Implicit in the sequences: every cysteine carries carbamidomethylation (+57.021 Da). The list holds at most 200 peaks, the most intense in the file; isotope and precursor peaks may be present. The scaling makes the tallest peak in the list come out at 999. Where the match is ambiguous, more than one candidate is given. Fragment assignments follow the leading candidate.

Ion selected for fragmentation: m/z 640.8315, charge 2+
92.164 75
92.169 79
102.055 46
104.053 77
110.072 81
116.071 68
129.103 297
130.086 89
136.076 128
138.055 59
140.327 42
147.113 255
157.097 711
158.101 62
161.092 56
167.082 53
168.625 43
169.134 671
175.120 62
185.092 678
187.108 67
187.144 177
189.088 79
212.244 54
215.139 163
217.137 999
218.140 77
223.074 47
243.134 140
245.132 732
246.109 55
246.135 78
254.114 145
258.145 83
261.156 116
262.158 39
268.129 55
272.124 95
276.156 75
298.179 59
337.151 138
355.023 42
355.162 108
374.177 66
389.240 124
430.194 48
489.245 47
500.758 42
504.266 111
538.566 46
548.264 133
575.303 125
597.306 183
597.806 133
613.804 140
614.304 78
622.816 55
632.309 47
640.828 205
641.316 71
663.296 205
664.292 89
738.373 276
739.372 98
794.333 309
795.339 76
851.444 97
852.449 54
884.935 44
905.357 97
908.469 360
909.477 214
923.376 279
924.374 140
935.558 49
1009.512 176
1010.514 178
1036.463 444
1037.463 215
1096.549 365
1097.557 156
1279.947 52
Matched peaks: 147.113 (y1 +K); 276.156 (y2 +E); 389.240 (y3 +L); 504.266 (y4 +N(+0.98)); 575.303 (y5 +A); 738.373 (y6 +Y); 851.444 (y7 +L); 908.469 (y8 +G); 1009.512 (y9 +T); 1096.549 (y10 +S); 597.306 (y11++ +P); 185.092 (b2 +SP); 272.124 (b3 +S); 430.194 (b5 +TG); 129.103 (y1-H2O); 130.086 (y1-NH3); 258.145 (y2-H2O); 167.082 (b2-H2O); 254.114 (b3-H2O); 355.162 (b4-H2O); 157.097 (a2); 632.309 (precursor-NH3++); 246.109 (int(STG)); 102.055 (Imm-E); 136.076 (Imm-Y); 158.101 (a2 iso1); 597.806 (y11++ iso1); 739.372 (y6 iso1); 852.449 (y7 iso1); 909.477 (y8 iso1); 1010.514 (y9 iso1); 1097.557 (y10 iso1)
Peptide call: SPSTGLYAN(+0.98)LEK (0.99)
Elemental formula: C56H89N13O21
Precursor mass error: +14.7 ppm
Matched intensity: 44%
Taxon: Mus musculus
Measured neutral mass: 1279.648 Da

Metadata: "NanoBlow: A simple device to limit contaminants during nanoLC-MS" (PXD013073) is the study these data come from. The sample is from Mus musculus. Experimental condition: material: brain tryptic digest; dose: 100 ng peptide injected. Protease for the digest: trypsin. Spectra were recorded on Q Exactive using HCD fragmentation.